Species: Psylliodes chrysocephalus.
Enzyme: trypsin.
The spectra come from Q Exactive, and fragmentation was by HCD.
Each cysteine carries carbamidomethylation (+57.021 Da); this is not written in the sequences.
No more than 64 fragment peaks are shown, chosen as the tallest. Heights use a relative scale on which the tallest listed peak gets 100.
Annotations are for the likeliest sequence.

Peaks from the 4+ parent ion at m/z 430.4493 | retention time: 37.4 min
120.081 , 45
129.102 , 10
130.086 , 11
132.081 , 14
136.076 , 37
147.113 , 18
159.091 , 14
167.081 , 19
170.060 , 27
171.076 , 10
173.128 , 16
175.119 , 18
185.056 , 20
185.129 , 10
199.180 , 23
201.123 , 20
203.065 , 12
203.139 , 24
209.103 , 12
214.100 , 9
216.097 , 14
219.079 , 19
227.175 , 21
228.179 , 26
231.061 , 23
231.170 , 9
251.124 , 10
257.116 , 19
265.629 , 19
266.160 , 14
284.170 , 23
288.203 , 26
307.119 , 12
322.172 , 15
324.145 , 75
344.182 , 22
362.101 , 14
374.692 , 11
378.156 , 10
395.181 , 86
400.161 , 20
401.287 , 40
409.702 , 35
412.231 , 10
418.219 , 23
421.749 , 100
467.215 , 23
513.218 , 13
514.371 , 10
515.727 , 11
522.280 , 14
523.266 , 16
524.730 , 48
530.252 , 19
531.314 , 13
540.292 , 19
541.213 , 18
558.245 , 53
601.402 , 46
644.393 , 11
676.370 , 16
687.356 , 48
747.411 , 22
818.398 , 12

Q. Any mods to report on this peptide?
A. No reportable modification.

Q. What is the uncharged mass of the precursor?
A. The calculation (m/z − 1.00728) × 4 returns 1717.768 Da.

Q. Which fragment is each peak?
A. {"y1": 147.113, "y2": 284.170, "y3": 412.231, "y4": 540.292, "y5": 687.356, "y5^2": 344.182, "y6": 818.398, "y6^2": 409.702, "y7^2": 467.215, "y8^2": 524.730, "b2": 324.145, "b3": 395.181, "b4": 558.245, "y1-H2O": 129.102, "y1-NH3": 130.086, "y2-H2O": 266.160, "y4-H2O": 522.280, "y4-NH3": 523.266, "y8-H2O^2": 515.727, "a4": 530.252, "internal DD-CO": 203.065, "internal HA": 209.103, "internal DD": 231.061, "internal DDM": 362.101, "F immonium": 120.081, "Y immonium": 136.076, "W immonium": 159.091}

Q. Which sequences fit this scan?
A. WHAYIDDMFQQHK
Estimated confidence: very strong, 99%

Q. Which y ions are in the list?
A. y1, y2, y3, y4, y5, y6, y7 and y8.

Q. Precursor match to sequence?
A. The expected m/z is 430.4491, making the error +0.6 ppm.

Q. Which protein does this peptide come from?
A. Tyrosinase copper-binding domain-containing protein (PSYICH_LOCUS2862, A0A9P0CNQ5), residues 404 to 416.